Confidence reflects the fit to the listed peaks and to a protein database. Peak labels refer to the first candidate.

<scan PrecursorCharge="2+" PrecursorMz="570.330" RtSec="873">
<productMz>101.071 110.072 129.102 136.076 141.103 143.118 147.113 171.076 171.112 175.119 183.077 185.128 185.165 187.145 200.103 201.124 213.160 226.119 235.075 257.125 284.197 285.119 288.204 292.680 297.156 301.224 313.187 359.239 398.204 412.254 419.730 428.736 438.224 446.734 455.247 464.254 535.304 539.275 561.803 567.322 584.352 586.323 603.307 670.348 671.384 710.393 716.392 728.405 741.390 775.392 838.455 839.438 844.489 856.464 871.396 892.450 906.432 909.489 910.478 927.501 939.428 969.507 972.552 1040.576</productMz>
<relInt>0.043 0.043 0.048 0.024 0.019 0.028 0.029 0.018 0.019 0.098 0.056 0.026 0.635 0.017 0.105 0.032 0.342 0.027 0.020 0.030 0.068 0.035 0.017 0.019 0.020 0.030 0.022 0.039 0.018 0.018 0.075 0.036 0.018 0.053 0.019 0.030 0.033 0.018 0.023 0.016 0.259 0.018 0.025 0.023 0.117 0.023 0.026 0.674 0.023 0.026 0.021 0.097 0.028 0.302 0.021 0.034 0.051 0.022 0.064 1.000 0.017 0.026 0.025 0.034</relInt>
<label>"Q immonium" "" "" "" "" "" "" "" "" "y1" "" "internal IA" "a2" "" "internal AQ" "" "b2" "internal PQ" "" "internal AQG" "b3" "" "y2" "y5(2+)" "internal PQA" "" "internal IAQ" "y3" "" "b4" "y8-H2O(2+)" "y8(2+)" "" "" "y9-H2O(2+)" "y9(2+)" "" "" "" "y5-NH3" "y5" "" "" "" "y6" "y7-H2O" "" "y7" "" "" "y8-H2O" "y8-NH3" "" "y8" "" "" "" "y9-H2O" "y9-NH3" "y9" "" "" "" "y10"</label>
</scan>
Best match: VIAQGSPQALR, 99%
Calculated monoisotopic mass: 1138.6459 Da | Backbone bonds with an ion: 9 of 10 | Protein: Intermembrane phospholipid transport system ATP-binding protein MlaF (VC_2520, Q9KP56) | Location: 221-231 | Organism: Vibrio cholerae

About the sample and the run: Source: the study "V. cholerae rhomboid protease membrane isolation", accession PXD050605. The sample was taken from Vibrio cholerae O1 biovar El Tor str. N16961. The proteins had been digested by trypsin. Spectra were acquired on Orbitrap Fusion Lumos.